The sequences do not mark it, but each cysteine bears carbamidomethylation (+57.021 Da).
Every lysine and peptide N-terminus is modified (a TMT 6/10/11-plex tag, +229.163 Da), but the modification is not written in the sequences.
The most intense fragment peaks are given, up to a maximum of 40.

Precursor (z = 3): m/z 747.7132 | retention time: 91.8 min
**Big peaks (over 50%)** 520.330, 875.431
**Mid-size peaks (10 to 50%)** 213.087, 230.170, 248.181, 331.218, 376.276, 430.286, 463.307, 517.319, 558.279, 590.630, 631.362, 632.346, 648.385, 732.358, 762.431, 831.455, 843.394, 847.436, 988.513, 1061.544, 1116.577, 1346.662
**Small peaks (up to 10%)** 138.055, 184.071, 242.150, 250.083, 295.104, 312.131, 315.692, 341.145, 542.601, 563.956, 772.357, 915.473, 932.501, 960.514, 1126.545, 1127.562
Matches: {"TVSDNELQEM[Oxidation]SNQGSK": "90%"}
Modified residues: oxidation on M10; Molecular formula: C85[13C]8H155N23[15N]2O36S; Precursor error: +8.1 ppm; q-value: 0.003; Protein match: Clusterin (CLU, P10909); Order not fixed by the main ion series: N5-E6, E9-S11
Peak identities: whole tag = 230.170, internal LQ = 242.150, y4-H2O++ = 315.692, b1 = 331.218, y1 = 376.276, b2 = 430.286, y2 = 463.307, b3 = 517.319, y3 = 520.330, y4-NH3 = 631.362, b4 = 632.346, y4 = 648.385, y5 = 762.431, y6-H2O = 831.455, a6 = 847.436, b6 = 875.431, y7-CH4SO = 932.501, a7 = 960.514, b7 = 988.513, y8-CH4SO = 1061.544, b8 = 1116.577

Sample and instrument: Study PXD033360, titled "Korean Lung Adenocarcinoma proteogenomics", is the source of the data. Sample species: Homo sapiens. Sample conditions: material: lung tissue; clinical group: never-smoker lung adenocarcinoma without EGFR or ALK alteration; extract: tryptic peptides, high-pH reversed-phase fraction, global proteome; fraction: 23. The digest was prepared with trypsin. Recorded with HCD fragmentation (instrument: Q Exactive).